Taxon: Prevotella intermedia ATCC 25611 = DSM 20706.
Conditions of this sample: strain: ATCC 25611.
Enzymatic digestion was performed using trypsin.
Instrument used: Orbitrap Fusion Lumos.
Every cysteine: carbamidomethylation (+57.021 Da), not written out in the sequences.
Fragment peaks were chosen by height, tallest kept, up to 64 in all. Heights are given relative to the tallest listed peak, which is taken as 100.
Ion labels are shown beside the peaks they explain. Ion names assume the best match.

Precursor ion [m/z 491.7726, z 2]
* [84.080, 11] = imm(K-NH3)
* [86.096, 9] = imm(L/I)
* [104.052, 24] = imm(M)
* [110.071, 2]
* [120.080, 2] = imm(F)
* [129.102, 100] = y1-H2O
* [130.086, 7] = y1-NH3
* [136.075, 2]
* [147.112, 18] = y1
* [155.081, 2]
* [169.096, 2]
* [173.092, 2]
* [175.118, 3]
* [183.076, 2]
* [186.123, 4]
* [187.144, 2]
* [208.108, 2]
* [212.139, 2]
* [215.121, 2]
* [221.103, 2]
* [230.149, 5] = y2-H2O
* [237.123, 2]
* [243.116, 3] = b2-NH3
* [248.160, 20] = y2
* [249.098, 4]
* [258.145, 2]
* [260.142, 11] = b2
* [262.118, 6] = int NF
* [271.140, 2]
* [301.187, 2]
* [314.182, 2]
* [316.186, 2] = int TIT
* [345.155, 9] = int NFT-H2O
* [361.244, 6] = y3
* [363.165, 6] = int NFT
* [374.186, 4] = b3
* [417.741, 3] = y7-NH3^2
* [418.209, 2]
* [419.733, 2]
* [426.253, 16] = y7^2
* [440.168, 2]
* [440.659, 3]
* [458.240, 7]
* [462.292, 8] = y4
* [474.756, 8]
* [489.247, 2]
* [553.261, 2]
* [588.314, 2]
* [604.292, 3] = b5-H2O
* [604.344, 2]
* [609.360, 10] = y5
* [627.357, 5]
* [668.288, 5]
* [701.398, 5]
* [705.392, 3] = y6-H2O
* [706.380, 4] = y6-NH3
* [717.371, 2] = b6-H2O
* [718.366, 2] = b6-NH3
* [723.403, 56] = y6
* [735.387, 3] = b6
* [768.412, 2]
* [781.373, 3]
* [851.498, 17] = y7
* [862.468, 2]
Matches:
1. MKNFTITK: 99%
PTMs: none | Calculated mass: 981.5317 Da | Error: -1.1 ppm | Share of listed intensity explained: 79% | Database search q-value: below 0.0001 | Measured neutral mass: 981.531 Da | Stretches of unproven order: none